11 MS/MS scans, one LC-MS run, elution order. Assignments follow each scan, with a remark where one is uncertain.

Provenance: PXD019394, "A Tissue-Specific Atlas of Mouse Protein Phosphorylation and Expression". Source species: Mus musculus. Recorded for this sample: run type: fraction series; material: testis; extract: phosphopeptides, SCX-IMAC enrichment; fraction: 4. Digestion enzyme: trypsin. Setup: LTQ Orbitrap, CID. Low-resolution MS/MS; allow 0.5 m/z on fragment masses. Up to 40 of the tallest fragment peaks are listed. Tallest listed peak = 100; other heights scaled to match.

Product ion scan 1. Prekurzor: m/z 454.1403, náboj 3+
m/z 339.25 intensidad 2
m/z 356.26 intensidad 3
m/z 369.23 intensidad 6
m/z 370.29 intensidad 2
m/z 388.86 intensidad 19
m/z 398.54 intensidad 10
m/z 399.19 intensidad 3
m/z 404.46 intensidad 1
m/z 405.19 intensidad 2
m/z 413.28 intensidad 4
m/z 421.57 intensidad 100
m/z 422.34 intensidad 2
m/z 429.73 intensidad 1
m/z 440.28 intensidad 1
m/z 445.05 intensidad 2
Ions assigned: none made
Candidate: not identified

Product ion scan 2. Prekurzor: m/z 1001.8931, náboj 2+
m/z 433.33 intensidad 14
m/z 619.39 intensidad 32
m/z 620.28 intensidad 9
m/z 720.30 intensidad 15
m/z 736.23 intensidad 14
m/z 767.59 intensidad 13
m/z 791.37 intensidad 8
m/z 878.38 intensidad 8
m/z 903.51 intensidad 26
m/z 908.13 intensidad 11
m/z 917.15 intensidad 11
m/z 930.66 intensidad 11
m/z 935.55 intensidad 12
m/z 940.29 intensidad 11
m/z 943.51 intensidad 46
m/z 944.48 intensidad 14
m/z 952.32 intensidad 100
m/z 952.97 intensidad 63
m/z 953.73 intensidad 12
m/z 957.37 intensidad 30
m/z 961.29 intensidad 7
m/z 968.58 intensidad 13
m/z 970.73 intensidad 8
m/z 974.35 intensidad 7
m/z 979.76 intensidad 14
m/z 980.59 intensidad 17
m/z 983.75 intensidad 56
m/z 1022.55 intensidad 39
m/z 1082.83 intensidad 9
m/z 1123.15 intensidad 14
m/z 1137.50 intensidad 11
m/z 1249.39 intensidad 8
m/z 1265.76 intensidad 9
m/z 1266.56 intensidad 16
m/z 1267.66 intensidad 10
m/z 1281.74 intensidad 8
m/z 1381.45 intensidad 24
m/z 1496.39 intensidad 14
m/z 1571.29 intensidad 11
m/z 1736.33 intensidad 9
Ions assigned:
y3 +EER: 433.33
y4 +W: 619.39
y5 +T: 720.30
y6 +A: 791.37
y7 +S: 878.38
y8 +G: 935.55
y9 +S: 1022.55
y10 +D: 1137.50
y11 +E: 1266.56
y12 +D: 1381.45
y13 +D: 1496.39
b7: 736.23
b9 +ED: 980.59
y11-NH3: 1249.39
b8-H3PO4: 767.59
y17-H3PO4²⁺ or y16²⁺: 917.15
p-H3PO4²⁺: 952.32
y4 iso1: 620.28
y11 iso1: 1267.66
Candidate: APVGT[Phospho]DDEDSGSATWEER picked at isotope +1
How sure: secure, 99%
Explained intensity: 49%; Taxon: Mus musculus

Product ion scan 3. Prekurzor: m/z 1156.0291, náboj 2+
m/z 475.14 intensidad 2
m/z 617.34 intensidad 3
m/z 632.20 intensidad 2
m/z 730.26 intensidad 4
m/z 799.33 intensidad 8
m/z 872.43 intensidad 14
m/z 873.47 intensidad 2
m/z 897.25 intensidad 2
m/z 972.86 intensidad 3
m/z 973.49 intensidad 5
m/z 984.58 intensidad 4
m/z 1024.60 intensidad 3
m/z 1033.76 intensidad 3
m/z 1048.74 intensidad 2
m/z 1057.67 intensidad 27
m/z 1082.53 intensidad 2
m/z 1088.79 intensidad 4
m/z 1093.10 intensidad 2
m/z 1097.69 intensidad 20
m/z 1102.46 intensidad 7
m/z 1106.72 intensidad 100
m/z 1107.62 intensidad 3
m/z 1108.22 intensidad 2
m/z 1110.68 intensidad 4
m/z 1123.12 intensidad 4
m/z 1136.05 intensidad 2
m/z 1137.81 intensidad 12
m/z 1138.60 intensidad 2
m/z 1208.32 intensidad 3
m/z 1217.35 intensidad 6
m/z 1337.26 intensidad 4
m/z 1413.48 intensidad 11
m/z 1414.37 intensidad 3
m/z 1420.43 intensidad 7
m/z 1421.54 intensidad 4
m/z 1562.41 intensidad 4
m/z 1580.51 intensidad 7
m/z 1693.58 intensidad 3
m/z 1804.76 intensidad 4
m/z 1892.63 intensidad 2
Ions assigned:
y4: 475.14
y8: 872.43
y9 +T: 973.49
y10 +E: 1102.46
y11 +D: 1217.35
y13 +PV: 1413.48
y14 +S[Phospho]: 1580.51
y15 +L: 1693.58
y17 +AQ: 1892.63
b5: 617.34
b6 +L: 730.26
b7 +S[Phospho]: 897.25
b10 +PVD: 1208.32
b11 +E: 1337.26
b19²⁺: 1082.53
y16-NH3: 1804.76
b6-H3PO4: 632.20
b7-H3PO4: 799.33
b12-H2O: 1420.43
p-H3PO4²⁺: 1106.72
y8 iso1: 873.47
y13 iso1: 1414.37
Candidate: LHS[Phospho]AQLS[Phospho]PVDETPATQSQLK picked at isotope +1
How sure: secure, 99%
Explained intensity: 66%; Taxon: Mus musculus

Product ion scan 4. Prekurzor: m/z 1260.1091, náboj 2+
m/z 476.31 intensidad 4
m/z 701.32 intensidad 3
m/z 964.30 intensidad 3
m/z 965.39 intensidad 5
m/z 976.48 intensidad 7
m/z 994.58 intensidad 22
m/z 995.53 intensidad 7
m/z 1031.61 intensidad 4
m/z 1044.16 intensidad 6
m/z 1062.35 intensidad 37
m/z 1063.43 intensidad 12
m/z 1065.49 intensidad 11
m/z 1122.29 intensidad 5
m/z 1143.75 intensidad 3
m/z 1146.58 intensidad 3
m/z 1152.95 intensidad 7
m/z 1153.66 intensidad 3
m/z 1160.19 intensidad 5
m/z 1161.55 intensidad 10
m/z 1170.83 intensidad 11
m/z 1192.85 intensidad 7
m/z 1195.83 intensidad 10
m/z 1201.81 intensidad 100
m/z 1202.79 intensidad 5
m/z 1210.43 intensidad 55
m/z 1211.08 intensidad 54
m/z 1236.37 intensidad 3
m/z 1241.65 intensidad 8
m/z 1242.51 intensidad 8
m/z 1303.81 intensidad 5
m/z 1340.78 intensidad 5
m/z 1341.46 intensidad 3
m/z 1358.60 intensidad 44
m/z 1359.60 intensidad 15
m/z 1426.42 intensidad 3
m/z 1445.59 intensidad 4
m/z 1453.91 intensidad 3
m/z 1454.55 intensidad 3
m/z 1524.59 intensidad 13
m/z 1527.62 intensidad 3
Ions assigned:
y10: 994.58
y11 +A: 1065.49
y14 +PPV: 1358.60
b14: 1524.59
y10-H2O: 976.48
y12-H2O: 1146.58
y14-H2O: 1340.78
b10-H3PO4: 1062.35
b14-H3PO4: 1426.42
p-H3PO4²⁺: 1210.43
y10 iso1: 995.53
b10-H3PO4 iso1: 1063.43
y14 iso1: 1359.60
Candidate: LS[Phospho]AVSSRPTT[Phospho]PPVAPPQAVSGPNK picked at isotope +1
How sure: outside chance, 15%
Other possibilities: LSAVS[Phospho]SRPTT[Phospho]PPVAPPQAVSGPNK picked at isotope +1 (outside chance, 10%); LSAVSS[Phospho]RPTT[Phospho]PPVAPPQAVSGPNK picked at isotope +1 (outside chance, 10%); LSAVSSRPT[Phospho]T[Phospho]PPVAPPQAVSGPNK picked at isotope +1 (outside chance, 5%)
The site of the modification is ambiguous.

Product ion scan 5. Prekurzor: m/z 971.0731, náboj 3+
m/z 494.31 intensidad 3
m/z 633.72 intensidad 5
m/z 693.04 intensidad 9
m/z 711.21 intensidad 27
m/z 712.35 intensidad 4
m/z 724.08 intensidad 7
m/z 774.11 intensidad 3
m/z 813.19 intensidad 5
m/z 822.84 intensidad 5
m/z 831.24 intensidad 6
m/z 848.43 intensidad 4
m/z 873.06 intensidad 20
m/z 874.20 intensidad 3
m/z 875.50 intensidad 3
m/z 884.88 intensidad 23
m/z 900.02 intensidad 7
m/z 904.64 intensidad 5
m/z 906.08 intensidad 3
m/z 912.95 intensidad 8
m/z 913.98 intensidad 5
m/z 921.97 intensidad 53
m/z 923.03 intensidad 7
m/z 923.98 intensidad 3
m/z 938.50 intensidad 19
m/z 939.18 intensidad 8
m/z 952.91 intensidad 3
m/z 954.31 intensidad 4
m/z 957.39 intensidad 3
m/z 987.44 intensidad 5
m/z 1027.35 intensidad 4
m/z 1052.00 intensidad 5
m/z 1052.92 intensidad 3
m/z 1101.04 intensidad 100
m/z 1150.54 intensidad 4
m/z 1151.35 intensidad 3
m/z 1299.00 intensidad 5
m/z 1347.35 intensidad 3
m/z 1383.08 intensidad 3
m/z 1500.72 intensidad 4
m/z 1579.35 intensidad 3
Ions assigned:
y9: 987.44
y9²⁺: 494.31
y15²⁺: 884.88
y19²⁺: 1101.04
b7: 711.21
b25²⁺: 1383.08
y10-H2O: 1150.54
y19-H3PO4²⁺: 1052.00
b9-NH3: 848.43
p-H3PO4³⁺: 938.50
b7 iso1: 712.35
y10-H2O iso1: 1151.35
Candidate: LGEQGPEPGPT[Phospho]PPQT[Phospho]PT[Phospho]PPST[Phospho]PPLAK
How sure: uncertain, 40%
Other possibilities: LGEQGPEPGPT[Phospho]PPQT[Phospho]PT[Phospho]PPS[Phospho]TPPLAK (outside chance, 15%)
The site of the modification is ambiguous.

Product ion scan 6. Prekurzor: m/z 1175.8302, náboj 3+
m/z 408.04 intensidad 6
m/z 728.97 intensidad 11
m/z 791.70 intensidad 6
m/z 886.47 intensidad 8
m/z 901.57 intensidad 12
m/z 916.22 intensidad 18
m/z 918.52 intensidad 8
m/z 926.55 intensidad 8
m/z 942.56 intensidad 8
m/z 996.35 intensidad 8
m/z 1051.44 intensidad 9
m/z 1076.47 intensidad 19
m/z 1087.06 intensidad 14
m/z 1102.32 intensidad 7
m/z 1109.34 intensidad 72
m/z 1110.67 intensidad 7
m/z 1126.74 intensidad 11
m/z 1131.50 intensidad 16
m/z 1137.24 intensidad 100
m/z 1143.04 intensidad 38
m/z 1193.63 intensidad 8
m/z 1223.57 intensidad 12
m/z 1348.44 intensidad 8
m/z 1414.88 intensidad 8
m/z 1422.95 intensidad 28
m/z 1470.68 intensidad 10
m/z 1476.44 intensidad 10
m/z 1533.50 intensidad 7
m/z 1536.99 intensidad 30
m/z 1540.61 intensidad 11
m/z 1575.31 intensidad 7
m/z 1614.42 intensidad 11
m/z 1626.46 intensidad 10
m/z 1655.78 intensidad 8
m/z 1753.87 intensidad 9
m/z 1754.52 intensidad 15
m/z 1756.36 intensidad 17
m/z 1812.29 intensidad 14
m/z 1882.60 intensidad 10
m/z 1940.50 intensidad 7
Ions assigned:
y26²⁺: 1422.95
y32³⁺: 1109.34
b18²⁺: 886.47
b29²⁺: 1533.50
y11-H3PO4: 1193.63
y13-H3PO4: 1470.68
y16-H3PO4: 1655.78
y18-H3PO4²⁺: 942.56
b20-H3PO4²⁺: 901.57
b22-H2O²⁺: 1051.44
b33-H3PO4²⁺: 1626.46
y29²⁺ or y30-H3PO4²⁺: 1536.99
y32-H3PO4²⁺ or y31²⁺: 1614.42
y16 or b18-H2O: 1753.87
p-H3PO4³⁺: 1143.04
Candidate: QAPGVGAVGGAS[Phospho]PEREEVGAGYNS[Phospho]EDEYEAAAAR picked at isotope +1
How sure: favoured, 65%
Other possibilities: QAPGVGAVGGAS[Phospho]PEREEVGAGY[Phospho]NSEDEYEAAAAR picked at isotope +1 (outside chance, 15%); QAPGVGAVGGAS[Phospho]PEREEVGAGYNSEDEY[Phospho]EAAAAR picked at isotope +1 (outside chance, 5%)
The site of the modification is ambiguous.
Taxon: Mus musculus

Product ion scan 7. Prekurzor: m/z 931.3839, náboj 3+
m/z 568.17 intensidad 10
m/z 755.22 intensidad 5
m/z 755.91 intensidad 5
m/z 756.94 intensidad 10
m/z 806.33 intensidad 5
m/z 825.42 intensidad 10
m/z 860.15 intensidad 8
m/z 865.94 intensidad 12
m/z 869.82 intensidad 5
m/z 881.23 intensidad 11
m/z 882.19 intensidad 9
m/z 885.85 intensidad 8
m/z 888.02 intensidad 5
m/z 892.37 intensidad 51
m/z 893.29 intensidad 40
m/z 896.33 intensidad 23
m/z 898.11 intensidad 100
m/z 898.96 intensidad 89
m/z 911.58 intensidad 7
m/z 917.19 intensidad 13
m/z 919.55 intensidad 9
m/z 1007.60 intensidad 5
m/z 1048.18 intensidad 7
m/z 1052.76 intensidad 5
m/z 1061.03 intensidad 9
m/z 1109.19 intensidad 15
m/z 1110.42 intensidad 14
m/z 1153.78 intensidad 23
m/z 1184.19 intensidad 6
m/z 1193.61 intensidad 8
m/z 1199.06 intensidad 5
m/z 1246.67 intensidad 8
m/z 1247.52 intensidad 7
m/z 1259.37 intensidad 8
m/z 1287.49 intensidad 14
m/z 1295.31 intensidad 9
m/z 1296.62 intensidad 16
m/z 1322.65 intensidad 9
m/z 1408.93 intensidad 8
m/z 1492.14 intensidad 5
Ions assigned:
y4: 568.17
y6 +EQ: 825.42
y7 +A: 896.33
y14²⁺: 755.91
y23²⁺: 1295.31
b20²⁺: 1048.18
b24²⁺: 1322.65
y17-H3PO4²⁺: 911.58
y21-H3PO4²⁺: 1153.78
y23-H3PO4²⁺: 1246.67
b16-H3PO4²⁺: 806.33
b23-H3PO4²⁺ or y21-H2O²⁺: 1193.61
p-H3PO4³⁺: 898.11
Candidate: VTDASVS[Phospho]MES[Phospho]LKGAGDSVAEQNFC[Carbamidomethyl]K picked at isotope +2
How sure: uncertain, 40%
Other possibilities: VTDASVS[Phospho]MESLKGAGDS[Phospho]VAEQNFC[Carbamidomethyl]K picked at isotope +2 (outside chance, 25%); VTDASVSMES[Phospho]LKGAGDS[Phospho]VAEQNFC[Carbamidomethyl]K picked at isotope +2 (outside chance, 10%); VTDAS[Phospho]VSMES[Phospho]LKGAGDSVAEQNFC[Carbamidomethyl]K picked at isotope +2 (outside chance, 10%)
The site of the modification is ambiguous.

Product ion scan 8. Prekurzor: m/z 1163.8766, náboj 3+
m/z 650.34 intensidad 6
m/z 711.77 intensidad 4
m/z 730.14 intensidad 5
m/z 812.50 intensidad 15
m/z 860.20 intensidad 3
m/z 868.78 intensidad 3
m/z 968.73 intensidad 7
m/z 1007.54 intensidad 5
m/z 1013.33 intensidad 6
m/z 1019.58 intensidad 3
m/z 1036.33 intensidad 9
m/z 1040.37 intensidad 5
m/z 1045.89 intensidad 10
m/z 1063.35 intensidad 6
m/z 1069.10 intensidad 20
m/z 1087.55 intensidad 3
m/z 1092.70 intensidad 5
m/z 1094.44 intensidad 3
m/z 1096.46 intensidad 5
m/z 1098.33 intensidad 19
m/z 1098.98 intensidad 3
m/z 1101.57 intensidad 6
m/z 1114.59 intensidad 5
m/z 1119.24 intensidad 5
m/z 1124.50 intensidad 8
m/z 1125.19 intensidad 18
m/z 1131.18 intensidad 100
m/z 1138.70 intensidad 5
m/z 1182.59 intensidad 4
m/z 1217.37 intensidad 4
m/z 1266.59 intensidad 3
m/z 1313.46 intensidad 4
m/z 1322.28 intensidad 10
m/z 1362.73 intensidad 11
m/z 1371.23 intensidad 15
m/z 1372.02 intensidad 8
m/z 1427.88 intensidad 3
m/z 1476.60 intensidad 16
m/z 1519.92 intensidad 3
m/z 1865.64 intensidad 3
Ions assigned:
y14²⁺: 812.50
y17²⁺ +AQI: 968.73
y21²⁺: 1182.59
y26²⁺: 1476.60
y28³⁺ +PS: 1045.89
b10: 1125.19
y9-NH3: 1092.70
y22-H3PO4²⁺: 1217.37
y24-H3PO4²⁺: 1322.28
y29-H3PO4³⁺: 1069.10
b11-H3PO4: 1114.59
y24²⁺ or b26-H3PO4²⁺: 1371.23
p-H3PO4³⁺: 1131.18
Candidate: SVS[Phospho]PSPLPLS[Phospho]SNNIAQISNGQQLMSQPQLHR picked at isotope +1
How sure: outside chance, 35%
Other possibilities: SVSPS[Phospho]PLPLS[Phospho]SNNIAQISNGQQLMSQPQLHR picked at isotope +1 (outside chance, 15%); SVS[Phospho]PSPLPLSS[Phospho]NNIAQISNGQQLMSQPQLHR picked at isotope +1 (outside chance, 10%); S[Phospho]VSPSPLPLS[Phospho]SNNIAQISNGQQLMSQPQLHR picked at isotope +1 (outside chance, 5%)
The site of the modification is ambiguous.

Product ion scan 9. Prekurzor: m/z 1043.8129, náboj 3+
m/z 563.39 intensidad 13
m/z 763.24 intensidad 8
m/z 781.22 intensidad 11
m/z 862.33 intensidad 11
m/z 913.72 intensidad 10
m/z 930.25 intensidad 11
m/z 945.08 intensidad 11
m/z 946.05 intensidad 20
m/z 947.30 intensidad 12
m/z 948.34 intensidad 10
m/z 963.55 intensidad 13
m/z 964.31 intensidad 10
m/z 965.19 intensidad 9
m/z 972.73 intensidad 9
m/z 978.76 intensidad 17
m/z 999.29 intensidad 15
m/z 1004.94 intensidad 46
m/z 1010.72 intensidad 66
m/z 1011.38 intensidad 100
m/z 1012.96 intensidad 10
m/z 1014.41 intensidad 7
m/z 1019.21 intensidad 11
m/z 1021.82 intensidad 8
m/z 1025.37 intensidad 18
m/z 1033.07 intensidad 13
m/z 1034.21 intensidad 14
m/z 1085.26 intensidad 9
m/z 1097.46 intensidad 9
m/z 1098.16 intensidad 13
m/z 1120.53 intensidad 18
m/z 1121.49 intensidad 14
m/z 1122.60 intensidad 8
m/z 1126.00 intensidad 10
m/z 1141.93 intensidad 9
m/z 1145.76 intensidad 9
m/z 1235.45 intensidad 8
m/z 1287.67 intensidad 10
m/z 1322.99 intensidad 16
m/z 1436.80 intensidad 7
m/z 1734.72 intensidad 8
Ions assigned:
y4: 563.39
y6 +AE: 763.24
y7 +V: 862.33
y9 +EE: 1120.53
y10 +D: 1235.45
y16²⁺: 945.08
y20²⁺: 1141.93
b18²⁺: 1004.94
y18-H2O²⁺: 1033.07
b20-H3PO4²⁺: 1085.26
p-H3PO4³⁺: 1010.72
y9 iso1: 1121.49
Candidate: S[Phospho]LSSS[Phospho]PQAQPPRPAELSDEEVAELFQR picked at isotope +1
How sure: outside chance, 35%
Other possibilities: SLSS[Phospho]S[Phospho]PQAQPPRPAELSDEEVAELFQR picked at isotope +1 (outside chance, 15%); SLS[Phospho]SS[Phospho]PQAQPPRPAELSDEEVAELFQR picked at isotope +1 (outside chance, 10%); S[Phospho]LSS[Phospho]SPQAQPPRPAELSDEEVAELFQR picked at isotope +1 (outside chance, 10%)
The site of the modification is ambiguous.

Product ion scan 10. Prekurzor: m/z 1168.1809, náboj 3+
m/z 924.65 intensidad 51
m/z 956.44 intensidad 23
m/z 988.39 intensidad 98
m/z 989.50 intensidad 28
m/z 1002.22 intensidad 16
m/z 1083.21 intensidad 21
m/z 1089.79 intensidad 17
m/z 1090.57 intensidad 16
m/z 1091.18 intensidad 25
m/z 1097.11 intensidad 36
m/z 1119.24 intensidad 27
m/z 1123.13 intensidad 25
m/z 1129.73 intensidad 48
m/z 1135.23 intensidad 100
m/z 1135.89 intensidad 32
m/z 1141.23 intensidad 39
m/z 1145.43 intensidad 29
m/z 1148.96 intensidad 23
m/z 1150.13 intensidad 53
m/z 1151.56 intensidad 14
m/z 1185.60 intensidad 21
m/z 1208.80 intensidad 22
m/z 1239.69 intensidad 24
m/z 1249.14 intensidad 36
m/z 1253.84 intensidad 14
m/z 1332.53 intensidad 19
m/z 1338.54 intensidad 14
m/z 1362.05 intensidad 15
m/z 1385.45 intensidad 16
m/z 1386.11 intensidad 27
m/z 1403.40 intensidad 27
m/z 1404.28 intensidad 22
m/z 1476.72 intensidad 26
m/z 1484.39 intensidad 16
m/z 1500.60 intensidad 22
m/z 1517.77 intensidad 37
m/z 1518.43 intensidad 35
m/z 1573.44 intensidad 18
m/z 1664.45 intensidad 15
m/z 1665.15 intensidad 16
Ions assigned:
y8: 988.39
y12: 1332.53
y13 +A: 1403.40
y17²⁺: 924.65
y20²⁺ +EST: 1083.21
y23²⁺ +PMI: 1253.84
y27²⁺: 1517.77
b27²⁺: 1476.72
b30²⁺ +EMD: 1664.45
b11-H3PO4: 1239.69
b23-H3PO4²⁺: 1208.80
p-H3PO4³⁺: 1135.23
y8 iso1: 989.50
y13 iso1: 1404.28
Candidate: LTPRPS[Phospho]PS[Phospho]PMIESTPM[Oxidation]SIAGDATPLLDEMDR picked at isotope +1
How sure: outside chance, 25%
Other possibilities: LT[Phospho]PRPS[Phospho]PSPMIESTPM[Oxidation]SIAGDATPLLDEMDR picked at isotope +1 (outside chance, 15%); LT[Phospho]PRPSPS[Phospho]PMIESTPM[Oxidation]SIAGDATPLLDEMDR picked at isotope +1 (outside chance, 15%); LTPRPSPS[Phospho]PMIEST[Phospho]PM[Oxidation]SIAGDATPLLDEMDR picked at isotope +1 (outside chance, 10%)
The site of the modification is ambiguous.

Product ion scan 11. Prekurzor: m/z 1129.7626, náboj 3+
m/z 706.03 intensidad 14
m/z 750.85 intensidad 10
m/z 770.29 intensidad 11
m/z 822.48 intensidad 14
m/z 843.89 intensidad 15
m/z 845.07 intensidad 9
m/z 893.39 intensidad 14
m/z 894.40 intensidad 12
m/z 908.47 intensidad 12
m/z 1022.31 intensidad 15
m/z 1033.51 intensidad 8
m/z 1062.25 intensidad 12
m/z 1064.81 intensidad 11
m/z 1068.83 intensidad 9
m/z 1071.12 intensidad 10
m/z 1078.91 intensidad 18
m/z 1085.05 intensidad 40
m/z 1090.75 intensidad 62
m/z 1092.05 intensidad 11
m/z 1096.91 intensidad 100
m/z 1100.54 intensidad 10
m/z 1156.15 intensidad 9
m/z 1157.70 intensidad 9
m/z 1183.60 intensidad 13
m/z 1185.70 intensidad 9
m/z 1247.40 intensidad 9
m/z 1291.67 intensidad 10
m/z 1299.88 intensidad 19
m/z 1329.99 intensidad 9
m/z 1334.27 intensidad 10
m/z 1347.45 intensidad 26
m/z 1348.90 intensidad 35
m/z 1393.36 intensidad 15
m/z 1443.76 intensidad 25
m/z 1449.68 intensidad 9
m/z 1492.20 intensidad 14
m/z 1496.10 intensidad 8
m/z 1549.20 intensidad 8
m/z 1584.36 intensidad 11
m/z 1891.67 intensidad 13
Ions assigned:
y7: 822.48
y8 +A: 893.39
y9 +E: 1022.31
y12²⁺ +KEM: 706.03
y13²⁺ +E: 770.29
y14²⁺ +F: 843.89
y15²⁺ +E: 908.47
y19²⁺: 1157.70
y22²⁺ +S[Phospho]ES: 1348.90
y26²⁺: 1549.20
b20²⁺: 1247.40
b22²⁺ +AE: 1347.45
y22-H3PO4²⁺: 1299.88
y25-H3PO4²⁺: 1443.76
b10-H3PO4: 1062.25
b18-H3PO4²⁺: 1068.83
p-H3PO4³⁺: 1096.91
Candidate: EC[Carbamidomethyl]LTGES[Phospho]ESSS[Phospho]EDEFEKEMEAELNSTMK picked at isotope +1
How sure: outside chance, 30%
Other possibilities: EC[Carbamidomethyl]LTGESES[Phospho]SS[Phospho]EDEFEKEMEAELNSTMK picked at isotope +1 (outside chance, 20%); EC[Carbamidomethyl]LTGESESS[Phospho]S[Phospho]EDEFEKEMEAELNSTMK picked at isotope +1 (outside chance, 15%); EC[Carbamidomethyl]LTGES[Phospho]ESS[Phospho]SEDEFEKEMEAELNSTMK picked at isotope +1 (outside chance, 15%)
The site of the modification is ambiguous.